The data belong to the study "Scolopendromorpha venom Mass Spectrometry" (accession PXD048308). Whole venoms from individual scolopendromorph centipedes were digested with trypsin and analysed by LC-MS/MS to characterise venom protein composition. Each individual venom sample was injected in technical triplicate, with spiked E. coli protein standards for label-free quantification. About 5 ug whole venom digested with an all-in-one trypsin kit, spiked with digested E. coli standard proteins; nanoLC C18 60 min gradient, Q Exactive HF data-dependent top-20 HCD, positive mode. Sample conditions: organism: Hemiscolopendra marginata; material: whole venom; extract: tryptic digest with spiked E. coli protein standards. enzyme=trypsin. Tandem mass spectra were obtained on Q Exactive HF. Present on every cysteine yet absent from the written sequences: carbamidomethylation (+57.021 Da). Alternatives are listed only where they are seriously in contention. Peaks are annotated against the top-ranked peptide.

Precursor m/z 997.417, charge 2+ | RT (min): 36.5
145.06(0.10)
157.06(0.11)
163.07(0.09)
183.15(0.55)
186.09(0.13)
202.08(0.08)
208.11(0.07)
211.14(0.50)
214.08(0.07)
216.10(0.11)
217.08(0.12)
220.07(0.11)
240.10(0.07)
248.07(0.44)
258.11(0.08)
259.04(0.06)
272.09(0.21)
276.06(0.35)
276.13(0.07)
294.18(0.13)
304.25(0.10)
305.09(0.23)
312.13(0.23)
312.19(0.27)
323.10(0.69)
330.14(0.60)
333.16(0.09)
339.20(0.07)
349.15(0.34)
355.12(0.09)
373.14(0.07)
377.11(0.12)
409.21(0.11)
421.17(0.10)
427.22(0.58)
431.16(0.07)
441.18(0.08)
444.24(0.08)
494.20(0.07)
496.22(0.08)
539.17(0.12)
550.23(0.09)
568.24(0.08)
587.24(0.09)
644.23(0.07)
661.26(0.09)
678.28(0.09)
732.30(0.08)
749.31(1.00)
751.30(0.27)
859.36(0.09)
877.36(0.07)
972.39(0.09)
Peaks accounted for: 163.07 = y2+; 323.10 = y3+; 539.17 = y5+; 749.31 = y7+; 202.08 = b2+; 330.14 = b3+; 550.23 = b5+; 678.28 = b6+; 145.06 = y2-H2O+; 305.09 = y3-H2O+; 859.36 = y8-H2O+; 312.13 = b3-H2O+; 294.18 = internal-PLT-H2O; 312.19 = internal-PLT; 333.16 = internal-GQF; 339.20 = internal-QPL; 349.15 = internal-QYG; 377.11 = internal-TDC; 421.17 = internal-YEQ; 427.22 = internal-PLTD
Leading candidate: NSQYGQFYEQPLTDCSG
Confidence in the match: 99%
Other possibilities: -
PTMs: only the fixed ones
Theoretical neutral mass: 1992.8160 Da
Share of listed intensity explained: 52%
Backbone bonds with an ion: 8 of 16
Order not shown by the fragments: N1-S2, Y4-G5, F7-Q10, P11-L12, T13-D14, S16-G17